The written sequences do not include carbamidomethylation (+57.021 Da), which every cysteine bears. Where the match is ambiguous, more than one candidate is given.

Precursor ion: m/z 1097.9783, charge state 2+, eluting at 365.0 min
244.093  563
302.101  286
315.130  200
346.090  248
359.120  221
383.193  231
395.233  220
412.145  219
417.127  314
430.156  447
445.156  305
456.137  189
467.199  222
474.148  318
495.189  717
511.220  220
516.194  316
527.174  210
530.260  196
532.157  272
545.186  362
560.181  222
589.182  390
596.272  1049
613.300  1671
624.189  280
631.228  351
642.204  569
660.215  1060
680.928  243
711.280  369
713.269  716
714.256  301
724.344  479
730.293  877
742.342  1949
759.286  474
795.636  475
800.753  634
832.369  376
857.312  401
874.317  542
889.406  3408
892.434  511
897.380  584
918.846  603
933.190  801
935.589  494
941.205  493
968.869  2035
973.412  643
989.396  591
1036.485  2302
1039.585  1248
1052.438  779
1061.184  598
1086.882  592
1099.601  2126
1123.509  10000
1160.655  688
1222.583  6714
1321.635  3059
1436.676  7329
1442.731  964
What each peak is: b3 = 244.093; internal DAD = 302.101; b4 = 315.130; internal DDD = 346.090; internal GDAD = 359.120; y3 = 395.233; b5-H2O = 412.145; internal DADD = 417.127; b5 = 430.156; internal DDDV = 445.156; internal FEW[Dioxidation] = 495.189; internal SFFE = 511.220; b6-H2O = 527.174; b6 = 545.186; y4-NH3 = 596.272; y4 = 613.300; b7-H2O = 642.204; b7 = 660.215; y5-H2O = 724.344; y5 = 742.342; b8 = 759.286; b9 = 874.317; y6 = 889.406; y7 = 1036.485; y8 = 1123.509; y9 = 1222.583; y10 = 1321.635; y11 = 1436.676
Possible sequences:
  AGDADDDVDVVSFFEW[Dioxidation]FTK - 90%
Formula: C99H135N21O36
Precursor error: +1.9 ppm
Matched intensity: 68%
Backbone bonds with an ion: 14 of 18
Residues whose order the peaks leave open: A1-D3, F17-K19

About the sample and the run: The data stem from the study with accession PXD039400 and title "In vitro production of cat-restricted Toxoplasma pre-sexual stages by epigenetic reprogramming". The study's record names Homo sapiens and Toxoplasma gondii RH. The sample: strain: RH AP2XII-1 mAID / AP2XI-2 mAID; material: infected human foreskin fibroblast cells; genotype: AP2XII-1 and AP2XI-2 conditional double knockdown (auxin-inducible degron); treatment: indole-3-acetic acid (AP2 depletion); time: 48 h; medium: DMEM with 10% fetal bovine serum. For digestion, trypsin was used. Data were collected on Q Exactive HF.